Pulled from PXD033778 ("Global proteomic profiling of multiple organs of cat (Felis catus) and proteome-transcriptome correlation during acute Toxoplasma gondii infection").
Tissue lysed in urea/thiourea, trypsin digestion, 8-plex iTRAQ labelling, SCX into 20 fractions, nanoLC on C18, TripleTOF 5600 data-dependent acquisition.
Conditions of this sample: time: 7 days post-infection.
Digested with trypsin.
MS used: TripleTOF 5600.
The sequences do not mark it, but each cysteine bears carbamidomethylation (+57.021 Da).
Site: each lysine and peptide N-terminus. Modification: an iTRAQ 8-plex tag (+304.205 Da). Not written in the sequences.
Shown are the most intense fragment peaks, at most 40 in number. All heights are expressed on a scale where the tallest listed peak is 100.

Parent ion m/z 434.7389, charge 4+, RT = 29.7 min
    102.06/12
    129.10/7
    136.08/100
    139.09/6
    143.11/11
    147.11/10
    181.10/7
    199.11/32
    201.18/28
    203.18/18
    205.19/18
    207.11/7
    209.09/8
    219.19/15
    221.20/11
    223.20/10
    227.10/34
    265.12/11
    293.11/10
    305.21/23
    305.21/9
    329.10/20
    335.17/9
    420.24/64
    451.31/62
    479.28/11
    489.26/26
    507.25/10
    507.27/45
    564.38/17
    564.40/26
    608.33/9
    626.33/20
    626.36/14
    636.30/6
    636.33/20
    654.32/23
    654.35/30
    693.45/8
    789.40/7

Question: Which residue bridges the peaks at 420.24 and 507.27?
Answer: They sit 87.03 apart, and that matches serine (S) (residue mass 87.03).

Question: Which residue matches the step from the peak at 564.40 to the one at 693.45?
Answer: Measured gap 129.05 versus residue mass 129.04: a match to glutamate (E).

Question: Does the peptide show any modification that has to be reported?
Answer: No, none.

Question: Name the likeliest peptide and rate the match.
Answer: DSFYEPELK 99%

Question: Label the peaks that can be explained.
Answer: y1+ (451.31); y2+ (564.40); y3+ (693.45); b1+ (420.24); b2+ (507.27); b3+ (654.35); b2-H2O+ (489.26); b3-H2O+ (636.33); a2+ (479.28); a3+ (626.36); internal EP-CO (199.11); internal EP-H2O (209.09); internal EP (227.10); internal YE-CO (265.12); internal YE (293.11); imm(E) (102.06); imm(Y) (136.08); tag ion (305.21)

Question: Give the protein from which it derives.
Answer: Xanthine dehydrogenase/oxidase (XDH, Q9MYW6), residues 704 to 712.

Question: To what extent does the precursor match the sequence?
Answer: Since the calculated m/z is 434.7395, the error works out to -1.4 ppm.

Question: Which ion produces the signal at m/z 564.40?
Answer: The signal at m/z 564.40 corresponds to y2+, namely the last 2 residues (LK), charge 1+.